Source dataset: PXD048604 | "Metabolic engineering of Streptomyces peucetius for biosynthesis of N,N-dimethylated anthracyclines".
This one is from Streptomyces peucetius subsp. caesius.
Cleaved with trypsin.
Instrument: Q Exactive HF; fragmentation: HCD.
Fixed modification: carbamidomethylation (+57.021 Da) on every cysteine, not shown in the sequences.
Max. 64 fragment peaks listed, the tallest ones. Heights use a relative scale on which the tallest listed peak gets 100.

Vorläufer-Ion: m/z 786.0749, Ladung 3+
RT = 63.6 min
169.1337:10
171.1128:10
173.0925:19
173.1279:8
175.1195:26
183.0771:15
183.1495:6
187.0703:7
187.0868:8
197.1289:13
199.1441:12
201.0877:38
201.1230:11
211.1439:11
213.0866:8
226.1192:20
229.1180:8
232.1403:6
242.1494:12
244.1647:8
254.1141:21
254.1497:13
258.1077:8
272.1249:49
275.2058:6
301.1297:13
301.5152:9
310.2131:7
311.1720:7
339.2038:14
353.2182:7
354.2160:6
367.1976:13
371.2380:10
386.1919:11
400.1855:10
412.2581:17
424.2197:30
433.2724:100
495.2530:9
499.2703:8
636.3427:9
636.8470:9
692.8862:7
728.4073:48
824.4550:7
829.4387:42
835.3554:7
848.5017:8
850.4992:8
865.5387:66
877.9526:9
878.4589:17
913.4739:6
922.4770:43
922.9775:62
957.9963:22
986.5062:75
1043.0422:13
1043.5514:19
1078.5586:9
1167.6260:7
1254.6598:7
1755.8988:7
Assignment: EAALGAWSDALSGFDGPARLPVR
Estimated confidence: 0.99
Modifications: none | Chemical formula: C105H162N30O32 | Precursor mass error: +2.4 ppm | Matched intensity: 80% | Backbone bonds with an ion: 12 of 22 | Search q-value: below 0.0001 | Order taken from the database: E1-A2, S8-D9, S12-D15, G16-L20, P21-V22
Annotation:
- int PV-CO, 169.1337
- int LG, 171.1128
- a2, 173.0925
- int LS-CO, 173.1279
- y1, 175.1195
- b2-H2O, 183.0771
- int LP-CO, 183.1495
- int DA, 187.0703
- int PV, 197.1289
- b2, 201.0877
- int LS, 201.1230
- int LP, 211.1439
- int GPA, 226.1192
- int ALG, 242.1494
- b3-H2O, 254.1141
- b3, 272.1249
- int LPV, 310.2131
- y3-NH3, 354.2160
- b4-H2O, 367.1976
- y3, 371.2380
- b5-H2O, 424.2197
- y8++, 433.2724
- b6-H2O, 495.2530
- y12++, 636.3427
- y12++ 13C, 636.8470
- y13++, 692.8862
- y14++, 728.4073
- y16++, 829.4387
- y8-NH3, 848.5017
- y8, 865.5387
- y17-H2O++, 913.4739
- y17++, 922.4770
- y17++ 13C, 922.9775
- y18++, 957.9963
- y19++, 986.5062
- y20++, 1043.0422
- y20++ 13C, 1043.5514
- y21++, 1078.5586
- y11-NH3, 1167.6260
- y12-NH3, 1254.6598